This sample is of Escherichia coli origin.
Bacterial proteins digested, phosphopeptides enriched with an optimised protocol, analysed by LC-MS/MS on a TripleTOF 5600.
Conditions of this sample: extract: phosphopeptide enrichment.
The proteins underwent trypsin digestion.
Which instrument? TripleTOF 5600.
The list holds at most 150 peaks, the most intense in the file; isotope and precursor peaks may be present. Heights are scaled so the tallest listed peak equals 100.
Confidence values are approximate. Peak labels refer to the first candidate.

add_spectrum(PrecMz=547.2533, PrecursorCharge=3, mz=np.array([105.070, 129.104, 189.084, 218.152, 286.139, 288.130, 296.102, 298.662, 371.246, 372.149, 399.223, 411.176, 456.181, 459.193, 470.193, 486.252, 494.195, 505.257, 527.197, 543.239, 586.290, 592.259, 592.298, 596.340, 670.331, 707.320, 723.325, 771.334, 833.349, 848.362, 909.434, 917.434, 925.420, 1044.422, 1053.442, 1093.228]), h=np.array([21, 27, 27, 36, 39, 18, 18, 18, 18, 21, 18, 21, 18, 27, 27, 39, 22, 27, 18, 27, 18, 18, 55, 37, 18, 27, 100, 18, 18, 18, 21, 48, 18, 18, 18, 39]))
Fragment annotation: 218.152 (y2 +AK), 505.257 (y5 +TAD), 592.298 (y6 +S), 723.325 (y7 +M), 1053.442 (y10 +SNE), 286.139 (b3 +IGD), 399.223 (b4 +I), 486.252 (b5 +S), 917.434 (b9), 129.104 (y1-H2O)
Best candidate: IGDISTSNEMSTADAK - 99%
PTMs: none
Chemical formula: C65H110N18O29S
Mass error: -1.6 ppm
Explained intensity: 42%
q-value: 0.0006
Source protein: Uncharacterized protein YahO (yahO, P75694)
Species: Escherichia coli
Observed mass: 1638.738 Da